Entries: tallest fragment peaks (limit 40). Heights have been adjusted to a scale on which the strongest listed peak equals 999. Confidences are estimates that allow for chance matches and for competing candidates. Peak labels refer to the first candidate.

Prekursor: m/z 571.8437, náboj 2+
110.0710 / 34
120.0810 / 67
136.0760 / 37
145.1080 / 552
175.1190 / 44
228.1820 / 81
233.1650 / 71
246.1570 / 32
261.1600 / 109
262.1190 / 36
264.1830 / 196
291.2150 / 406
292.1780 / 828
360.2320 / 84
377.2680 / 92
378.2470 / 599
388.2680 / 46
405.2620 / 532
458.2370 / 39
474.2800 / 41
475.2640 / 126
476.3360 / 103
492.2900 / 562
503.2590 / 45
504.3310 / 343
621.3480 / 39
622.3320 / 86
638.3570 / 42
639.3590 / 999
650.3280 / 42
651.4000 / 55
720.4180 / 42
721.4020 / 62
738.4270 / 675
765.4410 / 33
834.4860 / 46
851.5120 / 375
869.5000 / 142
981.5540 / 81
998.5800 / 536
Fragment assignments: y1+ = 291.2150, y2+ = 378.2470, y3+ = 492.2900, y4+ = 639.3590, y5+ = 738.4270, y6+ = 851.5120, b1+ = 292.1780, b2+ = 405.2620, b3+ = 504.3310, b4+ = 651.4000, b5+ = 765.4410, y3-H2O+ = 474.2800, y3-NH3+ = 475.2640, y4-H2O+ = 621.3480, y4-NH3+ = 622.3320, y5-H2O+ = 720.4180, y5-NH3+ = 721.4020, y6-NH3+ = 834.4860, a1+ = 264.1830, a2+ = 377.2680, a3+ = 476.3360, FN internal = 262.1190, Imm-F = 120.0810, intact tag = 145.1080
Suggested sequence: (itraq4)-FLVFNSK(itraq4)
P(correct): 70%
Lower-ranked matches: (itraq4)-FIVFNSK(itraq4) 30%
The sequence fits with Ile and with Leu.

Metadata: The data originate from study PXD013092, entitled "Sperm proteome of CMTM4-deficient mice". The specimen is from Mus musculus. Sample details: material: sperm; itraq mix: Cmtm4 knockout and wild type. The proteins were cleaved with trypsin. Source instrument: Q Exactive.